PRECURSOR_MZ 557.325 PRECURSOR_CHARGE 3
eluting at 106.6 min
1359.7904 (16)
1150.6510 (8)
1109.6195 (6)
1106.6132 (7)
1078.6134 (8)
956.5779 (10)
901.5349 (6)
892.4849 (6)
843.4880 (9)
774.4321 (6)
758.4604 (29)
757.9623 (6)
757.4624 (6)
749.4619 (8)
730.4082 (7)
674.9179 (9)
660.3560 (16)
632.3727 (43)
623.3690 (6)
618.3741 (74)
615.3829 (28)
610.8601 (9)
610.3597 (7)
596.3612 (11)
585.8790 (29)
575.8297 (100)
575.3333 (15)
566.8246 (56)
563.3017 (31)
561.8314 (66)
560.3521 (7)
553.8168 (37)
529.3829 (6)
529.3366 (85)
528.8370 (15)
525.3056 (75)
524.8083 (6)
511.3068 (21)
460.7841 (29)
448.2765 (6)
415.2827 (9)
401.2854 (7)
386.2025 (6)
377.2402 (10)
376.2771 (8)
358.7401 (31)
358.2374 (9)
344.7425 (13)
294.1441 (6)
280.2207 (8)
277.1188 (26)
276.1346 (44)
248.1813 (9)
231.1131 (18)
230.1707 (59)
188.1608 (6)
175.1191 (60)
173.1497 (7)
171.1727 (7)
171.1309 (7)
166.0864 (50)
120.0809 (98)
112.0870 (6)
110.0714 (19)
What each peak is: y1 +F 166.0864; y2 +Q 294.1441; b1 +(+229.16)-F 377.2402; b2 +A 448.2765; b3 +D 563.3017; b4(2+) +K(+229.16) 460.7841; b5(2+) +E 525.3056; b6 +T 1150.6510; b6(2+) 575.8297; b7(2+) +L 632.3727; y2-18 276.1346; y2-17 277.1188; b6-18(2+) 566.8246; b7-18(2+) 623.3690; b8-17 1359.7904; imm(F) 120.0809; whole tag 230.1707
Peptide matches:
- (+229.16)-FADK(+229.16)ETLIQF (secure, 99%)
PTMs: a TMT 6/10/11-plex tag on the N-terminus and a TMT 6/10/11-plex tag on K4
Molecular formula: C73[13C]8H126N14[15N]2O21
Matched intensity: 46%
Bonds covered: 9 of 9
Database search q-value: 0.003
Protein's organism: Homo sapiens
Specificity: one end was not made by the enzyme
Order not shown by the fragments: none

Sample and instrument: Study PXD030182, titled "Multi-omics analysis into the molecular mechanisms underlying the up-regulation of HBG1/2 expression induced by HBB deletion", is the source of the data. This sample is of Homo sapiens origin. Recorded for this sample: strain: HUDEP2; material: cells; mixed conditions: wild type and HBB knockout. Digestion of the proteins employed trypsin. MS instrument: LTQ Orbitrap | fragmentation: HCD.